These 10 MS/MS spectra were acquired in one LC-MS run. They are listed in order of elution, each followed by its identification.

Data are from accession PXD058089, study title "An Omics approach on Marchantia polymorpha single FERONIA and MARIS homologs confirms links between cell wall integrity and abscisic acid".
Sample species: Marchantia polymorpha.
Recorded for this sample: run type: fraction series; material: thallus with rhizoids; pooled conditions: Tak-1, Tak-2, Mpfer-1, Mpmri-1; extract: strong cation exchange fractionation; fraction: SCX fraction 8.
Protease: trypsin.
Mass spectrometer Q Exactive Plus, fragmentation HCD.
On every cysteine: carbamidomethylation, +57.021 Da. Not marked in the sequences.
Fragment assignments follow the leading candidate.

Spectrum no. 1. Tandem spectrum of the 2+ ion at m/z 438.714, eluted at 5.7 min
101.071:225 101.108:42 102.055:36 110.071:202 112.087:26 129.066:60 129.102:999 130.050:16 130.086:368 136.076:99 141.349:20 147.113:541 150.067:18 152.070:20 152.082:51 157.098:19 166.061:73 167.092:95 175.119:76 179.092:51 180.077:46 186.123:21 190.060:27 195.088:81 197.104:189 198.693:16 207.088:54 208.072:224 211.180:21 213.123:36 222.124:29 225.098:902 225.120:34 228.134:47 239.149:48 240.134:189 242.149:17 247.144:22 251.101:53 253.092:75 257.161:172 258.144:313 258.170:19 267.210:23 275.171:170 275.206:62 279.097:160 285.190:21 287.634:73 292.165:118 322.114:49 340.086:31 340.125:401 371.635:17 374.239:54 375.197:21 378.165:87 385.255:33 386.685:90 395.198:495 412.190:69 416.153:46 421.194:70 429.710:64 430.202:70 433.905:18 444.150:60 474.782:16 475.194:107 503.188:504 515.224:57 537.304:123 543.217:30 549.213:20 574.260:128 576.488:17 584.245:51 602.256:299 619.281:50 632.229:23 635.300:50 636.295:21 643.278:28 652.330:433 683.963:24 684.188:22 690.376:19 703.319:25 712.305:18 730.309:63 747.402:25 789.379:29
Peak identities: 101.071 (imm. Q); 101.108 (imm. K); 110.071 (imm. H); 129.102 (y1-H2O); 130.086 (y1-NH3); 136.076 (imm. Y); 147.113 (y1); 197.104 (a2); 207.088 (b2-H2O); 225.098 (b2); 228.134 (internal VQ); 251.101 (internal DY-CO); 253.092 (internal HD); 257.161 (y2-H2O); 258.144 (y2-NH3); 275.171 (y2); 279.097 (internal DY); 322.114 (b3-H2O); 340.125 (b3); 374.239 (y3); 378.165 (internal DYV); 386.685 (y6-NH3 2+); 395.198 (y6 2+); 416.153 (internal HDY); 429.710 (p-H2O 2+); 430.202 (p-NH3 2+); 475.194 (a4); 503.188 (b4); 515.224 (internal HDYV); 537.304 (y4); 574.260 (a5); 584.245 (b5-H2O); 602.256 (b5); 635.300 (y5-NH3); 652.330 (y5); 712.305 (b6-H2O); 730.309 (b6)
Assignment: SHDYVQK, 99%

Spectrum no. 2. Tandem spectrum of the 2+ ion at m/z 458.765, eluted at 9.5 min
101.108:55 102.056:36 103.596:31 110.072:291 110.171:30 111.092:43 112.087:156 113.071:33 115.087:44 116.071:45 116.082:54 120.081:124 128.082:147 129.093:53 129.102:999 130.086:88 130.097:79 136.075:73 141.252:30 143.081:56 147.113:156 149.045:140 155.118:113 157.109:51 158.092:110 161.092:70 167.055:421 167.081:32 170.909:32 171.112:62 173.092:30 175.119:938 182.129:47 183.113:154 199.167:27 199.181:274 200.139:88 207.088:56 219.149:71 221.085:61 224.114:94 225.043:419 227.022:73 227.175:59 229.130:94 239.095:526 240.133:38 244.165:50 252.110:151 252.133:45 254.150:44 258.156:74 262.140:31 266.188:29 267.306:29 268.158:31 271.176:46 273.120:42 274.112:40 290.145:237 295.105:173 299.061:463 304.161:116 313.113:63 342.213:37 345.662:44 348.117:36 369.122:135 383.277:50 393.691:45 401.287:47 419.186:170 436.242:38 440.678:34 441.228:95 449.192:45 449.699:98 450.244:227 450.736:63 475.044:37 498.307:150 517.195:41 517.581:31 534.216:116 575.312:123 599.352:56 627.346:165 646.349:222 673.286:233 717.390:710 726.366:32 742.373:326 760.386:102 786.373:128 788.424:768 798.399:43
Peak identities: 101.108 (a1); 112.087 (imm. R-NH3); 157.109 (y1-H2O); 158.092 (y1-NH3); 175.119 (y1); 182.129 (b2-H2O); 183.113 (b2-NH3); 200.139 (b2); 229.130 (y2-NH3); 254.150 (b3-NH3); 271.176 (b3); 342.213 (b4); 575.312 (y5); 646.349 (y6); 717.390 (y7); 788.424 (y8)
Assignment: KAAADTLAR, 99%
Another precursor seems to contribute: LIRDEDR (2+), giving 227.175 (b2); 290.145 (y2); 383.277 (b3); 419.186 (y3); 534.216 (y4); 627.346 (b5); 742.373 (b6)

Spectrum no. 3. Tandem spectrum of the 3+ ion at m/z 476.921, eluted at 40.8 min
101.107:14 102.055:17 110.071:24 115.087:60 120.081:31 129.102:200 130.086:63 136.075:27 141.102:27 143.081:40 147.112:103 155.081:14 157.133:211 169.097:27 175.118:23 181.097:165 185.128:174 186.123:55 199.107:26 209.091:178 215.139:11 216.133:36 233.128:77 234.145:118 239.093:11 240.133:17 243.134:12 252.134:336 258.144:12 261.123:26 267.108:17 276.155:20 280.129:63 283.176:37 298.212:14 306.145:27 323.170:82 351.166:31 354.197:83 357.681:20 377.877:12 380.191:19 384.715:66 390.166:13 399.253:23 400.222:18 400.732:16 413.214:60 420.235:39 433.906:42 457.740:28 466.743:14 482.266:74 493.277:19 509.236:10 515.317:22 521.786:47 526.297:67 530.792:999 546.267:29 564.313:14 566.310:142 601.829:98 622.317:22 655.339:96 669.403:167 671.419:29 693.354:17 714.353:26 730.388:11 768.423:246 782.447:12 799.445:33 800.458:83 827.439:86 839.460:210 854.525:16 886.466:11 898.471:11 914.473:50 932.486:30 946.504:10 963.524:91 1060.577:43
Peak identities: 101.107 (imm. K); 102.055 (a1); 115.087 (internal AA-CO); 129.102 (y1-H2O); 130.086 (y1-NH3); 136.075 (imm. Y); 141.102 (internal PA-CO); 143.081 (internal AA); 147.112 (y1); 157.133 (internal AL-CO); 169.097 (internal PA); 185.128 (internal AL); 199.107 (a2); 209.091 (b2-H2O); 216.133 (y2-H2O); 233.128 (internal PY-CO); 234.145 (y2); 240.133 (internal PAA); 261.123 (internal PY); 280.129 (b3-H2O); 351.166 (b4-H2O); 377.877 (y10 3+); 390.166 (internal PYE); 400.732 (y7 2+); 433.906 (y12 3+); 482.266 (y8 2+); 515.317 (y5); 521.786 (y9-H2O 2+); 530.792 (y9 2+); 546.267 (internal PYER); 566.310 (y10 2+); 601.829 (y11 2+); 671.419 (y6); 714.353 (internal PYERPA); 782.447 (y7-H2O); 800.458 (y7); 946.504 (y8-NH3); 963.524 (y8); 1060.577 (y9)
Assignment: EPAAPYERPALSK, 99%

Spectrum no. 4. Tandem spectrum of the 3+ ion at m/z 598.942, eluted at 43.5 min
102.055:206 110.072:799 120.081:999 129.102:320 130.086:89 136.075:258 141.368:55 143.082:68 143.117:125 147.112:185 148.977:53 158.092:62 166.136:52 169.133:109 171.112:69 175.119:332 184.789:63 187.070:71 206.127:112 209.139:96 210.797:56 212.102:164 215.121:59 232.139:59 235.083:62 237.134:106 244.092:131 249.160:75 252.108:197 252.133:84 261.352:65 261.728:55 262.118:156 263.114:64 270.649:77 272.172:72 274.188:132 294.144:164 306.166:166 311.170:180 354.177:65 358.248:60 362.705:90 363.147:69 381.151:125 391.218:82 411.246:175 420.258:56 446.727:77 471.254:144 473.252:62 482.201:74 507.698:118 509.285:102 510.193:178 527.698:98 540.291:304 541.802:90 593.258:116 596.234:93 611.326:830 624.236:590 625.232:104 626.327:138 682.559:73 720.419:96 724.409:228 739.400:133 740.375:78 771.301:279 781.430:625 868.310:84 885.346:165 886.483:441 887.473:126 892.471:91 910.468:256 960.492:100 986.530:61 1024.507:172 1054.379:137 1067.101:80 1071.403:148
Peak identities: 102.055 (imm. E); 110.072 (imm. H); 120.081 (imm. F); 143.117 (internal GL-CO); 158.092 (y1-NH3); 171.112 (internal GL); 175.119 (y1); 187.070 (internal EG); 206.127 (y3 2+); 209.139 (internal HV-CO); 235.083 (b2-NH3); 237.134 (internal HV); 244.092 (internal NE); 252.108 (b2); 262.118 (internal NF); 270.649 (y4 2+); 274.188 (y2); 306.166 (y5 2+); 362.705 (y6 2+); 381.151 (b3); 391.218 (y7 2+); 411.246 (y3); 482.201 (a4); 507.698 (b8 2+); 510.193 (b4); 527.698 (b9-NH3 2+); 540.291 (y4); 593.258 (p-NH3 3+); 611.326 (y5); 624.236 (b5); 724.409 (y6); 771.301 (b6); 781.430 (y7); 868.310 (b7-NH3); 885.346 (b7); 892.471 (y8-H2O); 910.468 (y8); 1024.507 (y9); 1054.379 (b9-NH3); 1071.403 (b9)
Assignment: HNEENFNEGLAEHVR, 99%

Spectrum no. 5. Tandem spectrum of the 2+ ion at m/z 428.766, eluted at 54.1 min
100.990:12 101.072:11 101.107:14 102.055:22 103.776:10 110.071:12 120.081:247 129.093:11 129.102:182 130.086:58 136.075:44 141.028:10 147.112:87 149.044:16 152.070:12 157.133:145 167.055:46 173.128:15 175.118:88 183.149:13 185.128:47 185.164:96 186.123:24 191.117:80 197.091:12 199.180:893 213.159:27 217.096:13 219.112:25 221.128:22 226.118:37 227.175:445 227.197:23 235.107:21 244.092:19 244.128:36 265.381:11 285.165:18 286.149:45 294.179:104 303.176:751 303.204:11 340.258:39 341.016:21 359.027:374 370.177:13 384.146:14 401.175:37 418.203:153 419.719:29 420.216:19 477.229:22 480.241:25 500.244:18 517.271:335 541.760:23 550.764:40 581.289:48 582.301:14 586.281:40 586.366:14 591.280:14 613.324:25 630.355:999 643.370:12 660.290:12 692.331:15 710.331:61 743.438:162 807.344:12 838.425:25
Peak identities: 101.072 (imm. Q); 175.118 (y1); 185.164 (internal LV-CO); 199.180 (a2); 213.159 (internal LV); 227.175 (b2); 244.092 (internal DQ); 285.165 (y2-H2O); 286.149 (y2-NH3); 303.176 (y2); 340.258 (b3); 401.175 (y3-NH3); 418.203 (y3); 500.244 (y4-NH3); 517.271 (y4); 613.324 (y5-NH3); 630.355 (y5); 743.438 (y6)
Assignment: LLLVDQR, 99%
Protein's organism: Marchantia polymorpha

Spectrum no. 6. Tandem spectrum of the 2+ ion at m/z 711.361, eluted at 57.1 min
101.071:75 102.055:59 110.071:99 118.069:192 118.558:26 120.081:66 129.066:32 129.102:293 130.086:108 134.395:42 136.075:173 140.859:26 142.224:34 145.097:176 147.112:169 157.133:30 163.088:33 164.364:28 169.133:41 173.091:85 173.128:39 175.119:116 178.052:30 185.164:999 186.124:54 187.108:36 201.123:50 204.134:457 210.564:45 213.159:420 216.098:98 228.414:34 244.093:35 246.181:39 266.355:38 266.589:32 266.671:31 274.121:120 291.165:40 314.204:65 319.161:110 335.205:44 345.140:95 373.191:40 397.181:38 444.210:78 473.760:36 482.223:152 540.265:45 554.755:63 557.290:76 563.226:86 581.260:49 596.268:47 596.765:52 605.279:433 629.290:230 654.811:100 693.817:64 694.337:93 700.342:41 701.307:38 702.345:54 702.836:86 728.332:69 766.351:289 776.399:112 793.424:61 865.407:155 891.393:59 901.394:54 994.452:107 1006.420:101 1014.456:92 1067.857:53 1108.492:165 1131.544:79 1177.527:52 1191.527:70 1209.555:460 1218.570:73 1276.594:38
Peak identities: 102.055 (imm. E); 110.071 (imm. H); 120.081 (imm. F); 129.102 (y1-H2O); 130.086 (y1-NH3); 136.075 (imm. Y); 147.112 (y1); 173.128 (internal VT-CO); 185.164 (a2); 186.124 (y2-H2O); 187.108 (y2-NH3); 201.123 (internal VT); 204.134 (y2); 213.159 (b2); 216.098 (internal TN); 244.093 (internal NE); 314.204 (b3); 319.161 (y3); 345.140 (internal TNE); 444.210 (internal VTNE); 482.223 (y4); 540.265 (b5-NH3); 554.755 (y9 2+); 557.290 (b5); 563.226 (internal HFYD); 596.268 (y10-H2O 2+); 596.765 (y10-NH3 2+); 605.279 (y10 2+); 629.290 (y5); 654.811 (y11 2+); 702.345 (p-H2O 2+); 702.836 (p-NH3 2+); 766.351 (y6); 776.399 (b7-NH3); 793.424 (b7); 865.407 (y7); 994.452 (y8); 1108.492 (y9); 1191.527 (y10-H2O); 1209.555 (y10); 1218.570 (b10)
Assignment: LVTNEVHFYDGK, 90%
Protein's organism: Marchantia polymorpha

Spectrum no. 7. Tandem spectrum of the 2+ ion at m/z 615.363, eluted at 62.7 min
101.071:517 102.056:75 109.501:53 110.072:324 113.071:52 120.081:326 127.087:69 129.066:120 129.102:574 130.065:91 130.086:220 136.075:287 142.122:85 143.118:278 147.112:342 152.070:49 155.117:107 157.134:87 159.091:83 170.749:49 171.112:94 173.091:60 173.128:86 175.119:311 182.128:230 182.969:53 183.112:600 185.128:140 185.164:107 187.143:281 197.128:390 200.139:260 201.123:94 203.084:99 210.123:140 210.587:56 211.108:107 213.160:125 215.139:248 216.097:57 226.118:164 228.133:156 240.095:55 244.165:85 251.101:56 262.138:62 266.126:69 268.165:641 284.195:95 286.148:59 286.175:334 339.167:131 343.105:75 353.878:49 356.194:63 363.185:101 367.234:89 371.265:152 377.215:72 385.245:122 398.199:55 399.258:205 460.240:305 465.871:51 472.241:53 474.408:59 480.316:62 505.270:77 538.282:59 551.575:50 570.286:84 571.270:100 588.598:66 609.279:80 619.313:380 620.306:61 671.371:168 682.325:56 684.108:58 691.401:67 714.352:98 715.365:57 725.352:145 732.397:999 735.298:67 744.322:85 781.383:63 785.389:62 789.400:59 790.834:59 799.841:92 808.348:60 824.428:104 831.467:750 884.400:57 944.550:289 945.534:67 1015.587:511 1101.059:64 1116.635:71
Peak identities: 101.071 (imm. Q); 175.119 (y1); 187.143 (a2); 197.128 (b2-H2O); 215.139 (b2); 268.165 (b3-H2O); 284.195 (internal ALV); 286.175 (b3); 356.194 (internal LNQ); 371.265 (a4); 377.215 (y3); 385.245 (internal TALV); 399.258 (b4); 480.316 (b5-H2O); 505.270 (y4); 619.313 (y5); 715.365 (y6-NH3); 732.397 (y6); 831.467 (y7); 944.550 (y8); 1015.587 (y9); 1116.635 (y10)
Assignment: LTALVLNQTTR, 99%

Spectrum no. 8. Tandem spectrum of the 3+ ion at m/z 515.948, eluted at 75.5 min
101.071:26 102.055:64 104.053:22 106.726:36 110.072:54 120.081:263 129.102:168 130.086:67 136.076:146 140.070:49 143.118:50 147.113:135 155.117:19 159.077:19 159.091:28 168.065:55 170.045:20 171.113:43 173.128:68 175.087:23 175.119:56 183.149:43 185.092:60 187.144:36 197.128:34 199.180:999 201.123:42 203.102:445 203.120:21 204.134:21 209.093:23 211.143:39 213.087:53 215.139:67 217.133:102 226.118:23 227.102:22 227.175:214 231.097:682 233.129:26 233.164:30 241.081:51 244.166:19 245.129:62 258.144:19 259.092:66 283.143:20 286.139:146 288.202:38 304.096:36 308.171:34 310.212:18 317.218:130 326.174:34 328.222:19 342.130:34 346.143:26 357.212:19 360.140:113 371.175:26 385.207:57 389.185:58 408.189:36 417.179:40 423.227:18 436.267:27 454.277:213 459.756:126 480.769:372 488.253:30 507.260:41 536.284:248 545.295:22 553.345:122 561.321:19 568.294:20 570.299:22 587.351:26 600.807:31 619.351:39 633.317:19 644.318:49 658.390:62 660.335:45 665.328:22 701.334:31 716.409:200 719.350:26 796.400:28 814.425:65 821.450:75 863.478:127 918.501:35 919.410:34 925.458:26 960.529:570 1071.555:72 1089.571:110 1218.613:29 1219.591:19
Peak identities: 102.055 (imm. E); 110.072 (imm. H); 120.081 (imm. F); 129.102 (y1-H2O); 130.086 (y1-NH3); 136.076 (imm. Y); 143.118 (internal GL-CO); 147.113 (y1); 171.113 (internal GL); 187.144 (internal IT-CO); 197.128 (internal IT-H2O); 199.180 (a2); 203.102 (internal TE-CO); 209.093 (internal EP-H2O); 213.087 (internal TE-H2O); 215.139 (internal IT); 217.133 (internal PF-CO); 227.102 (internal EP); 227.175 (b2); 231.097 (internal TE); 241.081 (internal EE-H2O); 245.129 (internal PF); 259.092 (internal EE); 308.171 (internal HGL); 310.212 (b3-H2O); 317.218 (y3); 328.222 (b3); 342.130 (internal TEE-H2O); 360.140 (internal TEE); 408.189 (internal PFY); 436.267 (y4-H2O); 454.277 (y4); 480.769 (y8 2+); 507.260 (internal PFYV); 536.284 (y9-H2O 2+); 545.295 (y9 2+); 553.345 (y5); 568.294 (b5-H2O); 600.807 (y10-H2O 2+); 644.318 (internal PFYVH); 660.335 (y11 2+); 716.409 (y6); 863.478 (y7); 960.529 (y8); 1071.555 (y9-H2O); 1089.571 (y9); 1218.613 (y10)
Assignment: LITEEPFYVHGLK, 99%

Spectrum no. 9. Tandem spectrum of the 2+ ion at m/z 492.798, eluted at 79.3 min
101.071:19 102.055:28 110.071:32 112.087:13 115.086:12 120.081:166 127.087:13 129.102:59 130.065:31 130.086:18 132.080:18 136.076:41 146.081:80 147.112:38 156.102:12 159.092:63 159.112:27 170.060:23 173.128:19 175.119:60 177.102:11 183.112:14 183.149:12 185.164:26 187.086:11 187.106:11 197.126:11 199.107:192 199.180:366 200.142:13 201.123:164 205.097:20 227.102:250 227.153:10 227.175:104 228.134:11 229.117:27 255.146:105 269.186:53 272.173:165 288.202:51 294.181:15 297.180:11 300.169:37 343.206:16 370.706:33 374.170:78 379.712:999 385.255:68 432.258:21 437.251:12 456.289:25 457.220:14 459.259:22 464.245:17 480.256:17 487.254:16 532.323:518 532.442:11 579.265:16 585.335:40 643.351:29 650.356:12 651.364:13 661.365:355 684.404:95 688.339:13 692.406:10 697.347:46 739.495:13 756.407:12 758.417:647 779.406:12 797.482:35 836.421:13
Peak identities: 102.055 (imm. E); 112.087 (imm. R-NH3); 120.081 (imm. F); 175.119 (y1); 199.107 (internal PE-CO); 199.180 (a2); 227.102 (internal PE); 227.175 (b2); 255.146 (y2-NH3); 272.173 (y2); 370.706 (y6-H2O 2+); 374.170 (internal PEF); 379.712 (y6 2+); 385.255 (y3); 487.254 (internal LPEF); 532.323 (y4); 643.351 (y5-H2O); 661.365 (y5); 758.417 (y6)
Assignment: LLPEFIPR, 99%

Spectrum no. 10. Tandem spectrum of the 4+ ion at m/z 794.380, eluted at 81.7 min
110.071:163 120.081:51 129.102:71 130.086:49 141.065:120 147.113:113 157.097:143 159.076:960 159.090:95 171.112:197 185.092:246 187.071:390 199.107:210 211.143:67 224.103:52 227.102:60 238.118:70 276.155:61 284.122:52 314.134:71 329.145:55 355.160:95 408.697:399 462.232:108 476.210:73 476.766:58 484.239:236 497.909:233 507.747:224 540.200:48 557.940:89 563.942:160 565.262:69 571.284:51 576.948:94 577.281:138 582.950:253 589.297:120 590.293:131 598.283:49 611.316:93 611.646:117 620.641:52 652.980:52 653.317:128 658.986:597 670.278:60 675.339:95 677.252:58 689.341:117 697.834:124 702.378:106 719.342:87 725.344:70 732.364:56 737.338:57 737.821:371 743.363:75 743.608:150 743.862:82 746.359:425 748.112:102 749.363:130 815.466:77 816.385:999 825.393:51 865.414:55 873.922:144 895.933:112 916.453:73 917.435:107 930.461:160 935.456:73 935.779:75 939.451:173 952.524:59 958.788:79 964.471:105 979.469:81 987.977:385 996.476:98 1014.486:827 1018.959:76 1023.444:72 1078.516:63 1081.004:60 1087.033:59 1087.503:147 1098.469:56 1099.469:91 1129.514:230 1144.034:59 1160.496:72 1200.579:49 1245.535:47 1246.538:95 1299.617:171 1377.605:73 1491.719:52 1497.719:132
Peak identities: 110.071 (imm. H); 120.081 (imm. F); 129.102 (y1-H2O); 130.086 (y1-NH3); 147.113 (y1); 157.097 (internal PS-CO); 159.076 (a2); 159.090 (imm. W); 171.112 (internal GI); 185.092 (internal PS); 187.071 (b2); 199.107 (internal PT); 227.102 (internal PE); 276.155 (y2); 284.122 (b3); 314.134 (internal DPT); 329.145 (internal PSGS); 355.160 (internal PEQ); 408.697 (y6 2+); 462.232 (y3); 476.210 (internal PSGSF); 484.239 (internal PTGID); 507.747 (y8 2+); 565.262 (y9 2+); 589.297 (b12-H2O 2+); 590.293 (y4); 670.278 (internal PEQWE); 719.342 (y5); 749.363 (y13 2+); 816.385 (y6); 916.453 (y24 3+); 917.435 (y7); 935.456 (y25 3+); 964.471 (y26 3+); 996.476 (y8-H2O); 1014.486 (y8); 1018.959 (y18 2+); 1081.004 (b21 2+); 1087.503 (y19 2+); 1129.514 (y9); 1144.034 (y20 2+); 1200.579 (y21 2+); 1299.617 (y11); 1497.719 (y13)
Assignment: DAPSGSFILLHGCAHNPTGIDPTPEQWEK, 99%